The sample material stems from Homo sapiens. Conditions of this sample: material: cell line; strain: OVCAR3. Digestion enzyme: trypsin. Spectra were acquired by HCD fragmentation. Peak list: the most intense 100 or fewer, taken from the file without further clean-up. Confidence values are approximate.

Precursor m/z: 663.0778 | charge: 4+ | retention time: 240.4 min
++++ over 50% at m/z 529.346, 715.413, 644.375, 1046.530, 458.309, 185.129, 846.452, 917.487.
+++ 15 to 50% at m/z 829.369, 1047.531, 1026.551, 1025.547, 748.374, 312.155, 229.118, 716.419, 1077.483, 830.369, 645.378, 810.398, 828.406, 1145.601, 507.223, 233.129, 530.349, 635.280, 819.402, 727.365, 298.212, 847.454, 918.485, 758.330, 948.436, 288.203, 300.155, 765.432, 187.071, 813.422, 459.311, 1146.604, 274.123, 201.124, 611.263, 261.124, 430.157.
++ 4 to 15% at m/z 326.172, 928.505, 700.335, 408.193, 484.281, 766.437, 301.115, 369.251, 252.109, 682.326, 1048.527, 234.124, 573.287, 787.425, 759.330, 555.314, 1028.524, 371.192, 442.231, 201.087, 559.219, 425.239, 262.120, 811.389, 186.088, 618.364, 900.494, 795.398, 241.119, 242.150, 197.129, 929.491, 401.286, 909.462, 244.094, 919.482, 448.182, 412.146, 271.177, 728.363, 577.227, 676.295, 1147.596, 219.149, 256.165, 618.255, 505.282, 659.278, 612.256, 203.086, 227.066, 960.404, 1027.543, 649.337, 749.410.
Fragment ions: y2 +LR (288.203) | y3 +I (401.286) | y4 +G (458.309) | y5 +A (529.346) | y6 +D (644.375) | y7 +A (715.413) | y8 +M (846.452) | y9 +A (917.487) | y10 +E (1046.530) | y11 +V (1145.601) | b2 +LA (185.129) | b3 +L (298.212) | b4 +A (369.251) | b5 +D (484.281) | b6 +A (555.314) | b8 +GD (727.365) | b9 +T (828.406) | y2-NH3 (271.177) | y10-H2O (1028.524) | b9-H2O (810.398) | b10-H2O (909.462) | internal-AN (186.088) | internal-AD (187.071) | internal-EA (201.087) | internal-TV (201.124) | internal-AM (203.086) | internal-VE (229.118) | internal-NF-CO (234.124) | internal-AGI (242.150) | internal-DAG (244.094) | internal-ALA (256.165) | internal-NF (262.120) | internal-AMA (274.123) | internal-LAD (300.155) | internal-DAN (301.115) | internal-ALAD (371.192) | internal-EDAN (430.157) | internal-DANF (448.182) | y4 isotope (459.311) | y5 isotope (530.349) | y6 isotope (645.378) | y7 isotope (716.419) | b8 isotope (728.363) | y8 isotope (847.454) | y9 isotope (918.485) | y9 2nd isotope (919.482) | y10 isotope (1047.531) | y10 2nd isotope (1048.527) | y11 isotope (1146.604)
Leading candidate: LALADAGDTVEDANFVEAMADAGILR with an M+1 precursor
Conf.: medium, 80%
Also possible: LALADAGDTVEDAN[+0.9840]FVEAMADAGILR (very low, 5%)
A deamidated peptide is hard to tell from a heavier isotope of the unmodified one.
Protein match: Leucine--tRNA ligase, cytoplasmic (LARS1, Q9P2J5) | Protein's organism: Homo sapiens